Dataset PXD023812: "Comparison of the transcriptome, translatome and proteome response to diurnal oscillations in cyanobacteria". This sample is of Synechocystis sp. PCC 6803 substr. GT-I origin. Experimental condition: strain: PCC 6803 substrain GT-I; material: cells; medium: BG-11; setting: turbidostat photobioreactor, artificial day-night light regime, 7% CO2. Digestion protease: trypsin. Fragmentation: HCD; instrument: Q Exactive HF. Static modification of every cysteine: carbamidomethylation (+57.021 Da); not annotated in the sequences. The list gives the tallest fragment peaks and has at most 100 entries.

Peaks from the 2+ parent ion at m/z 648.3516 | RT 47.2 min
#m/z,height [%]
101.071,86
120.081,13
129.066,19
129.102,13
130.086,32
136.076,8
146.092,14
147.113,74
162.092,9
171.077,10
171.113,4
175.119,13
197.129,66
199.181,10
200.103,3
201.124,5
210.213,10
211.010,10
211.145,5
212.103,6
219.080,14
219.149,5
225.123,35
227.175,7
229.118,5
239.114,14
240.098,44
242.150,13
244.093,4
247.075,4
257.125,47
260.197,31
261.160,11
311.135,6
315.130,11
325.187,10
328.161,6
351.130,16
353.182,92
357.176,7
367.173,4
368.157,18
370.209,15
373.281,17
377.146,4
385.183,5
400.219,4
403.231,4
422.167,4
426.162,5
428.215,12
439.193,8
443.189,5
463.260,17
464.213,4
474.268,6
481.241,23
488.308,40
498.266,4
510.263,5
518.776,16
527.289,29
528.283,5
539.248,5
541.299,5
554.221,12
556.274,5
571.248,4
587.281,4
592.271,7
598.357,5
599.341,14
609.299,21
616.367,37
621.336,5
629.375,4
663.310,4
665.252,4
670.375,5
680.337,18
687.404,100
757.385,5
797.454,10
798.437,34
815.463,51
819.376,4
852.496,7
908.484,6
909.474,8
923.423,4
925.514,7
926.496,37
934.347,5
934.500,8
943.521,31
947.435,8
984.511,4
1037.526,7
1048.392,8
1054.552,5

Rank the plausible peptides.
(-17.03)-QIQQQAQDLIK (confidence 0.99)

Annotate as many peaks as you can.
101.07 -> immonium Q; 129.10 -> y1-H2O; 130.09 -> y1-NH3; 147.11 -> y1; 197.13 -> a2; 199.18 -> LI-CO internal; 200.10 -> QA internal; 201.12 -> DL-CO internal; 225.12 -> b2; 227.18 -> LI internal; 229.12 -> DL internal; 242.15 -> IQ internal; 244.09 -> QD internal; 257.13 -> QQ internal; 260.20 -> y2; 315.13 -> AQD internal; 325.19 -> a3; 328.16 -> QQA internal; 353.18 -> b3; 357.18 -> QDL internal; 370.21 -> IQQ internal; 373.28 -> y3; 385.18 -> QQQ internal; 428.22 -> AQDL internal; 443.19 -> QAQD internal; 463.26 -> y8-H2O 2+; 464.21 -> b4-NH3; 481.24 -> b4; 488.31 -> y4; 498.27 -> IQQQ internal; 527.29 -> y9-H2O 2+; 592.27 -> b5-NH3; 598.36 -> y5-H2O; 599.34 -> y5-NH3; 609.30 -> b5; 616.37 -> y5; 663.31 -> b6-NH3; 670.38 -> y6-NH3; 680.34 -> b6; 687.40 -> y6; 797.45 -> y7-H2O; 798.44 -> y7-NH3; 815.46 -> y7; 923.42 -> b8; 925.51 -> y8-H2O; 926.50 -> y8-NH3; 943.52 -> y8; 1054.55 -> y9-NH3